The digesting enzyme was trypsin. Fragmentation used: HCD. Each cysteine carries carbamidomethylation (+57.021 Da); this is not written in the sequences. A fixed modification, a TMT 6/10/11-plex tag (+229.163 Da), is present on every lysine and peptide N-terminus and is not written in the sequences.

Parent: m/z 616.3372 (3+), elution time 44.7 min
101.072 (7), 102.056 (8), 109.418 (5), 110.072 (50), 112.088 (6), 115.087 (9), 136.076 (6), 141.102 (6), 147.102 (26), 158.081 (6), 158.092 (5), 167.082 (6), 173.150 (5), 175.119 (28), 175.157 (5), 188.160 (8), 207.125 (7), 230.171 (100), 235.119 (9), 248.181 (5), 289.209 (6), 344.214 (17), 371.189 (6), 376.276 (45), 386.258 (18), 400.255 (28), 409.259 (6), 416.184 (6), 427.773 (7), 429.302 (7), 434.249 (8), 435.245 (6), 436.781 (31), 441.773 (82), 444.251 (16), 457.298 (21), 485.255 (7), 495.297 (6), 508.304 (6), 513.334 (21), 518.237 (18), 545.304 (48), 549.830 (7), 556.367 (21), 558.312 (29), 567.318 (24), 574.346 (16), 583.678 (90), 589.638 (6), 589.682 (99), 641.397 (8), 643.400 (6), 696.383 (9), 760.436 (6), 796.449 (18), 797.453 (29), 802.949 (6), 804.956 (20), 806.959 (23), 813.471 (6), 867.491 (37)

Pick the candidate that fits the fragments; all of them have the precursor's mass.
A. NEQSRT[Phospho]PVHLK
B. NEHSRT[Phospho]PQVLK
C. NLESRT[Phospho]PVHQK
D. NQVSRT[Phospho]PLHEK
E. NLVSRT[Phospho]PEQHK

E, that is, NLVSRT[Phospho]PEQHK.

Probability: 99%
Ion assignments: 101.072 immonium Q, 102.056 immonium E, 110.072 immonium H, 112.088 immonium R-NH3, 230.171 whole tag, 344.214 b1, 376.276 y1, 400.255 b5++, 429.302 a2, 434.249 y5++, 441.773 b6-H3PO4++, 457.298 b2, 513.334 y2, 556.367 b3, 583.678 p-H3PO4+++, 641.397 y3, 643.400 b4, 867.491 y5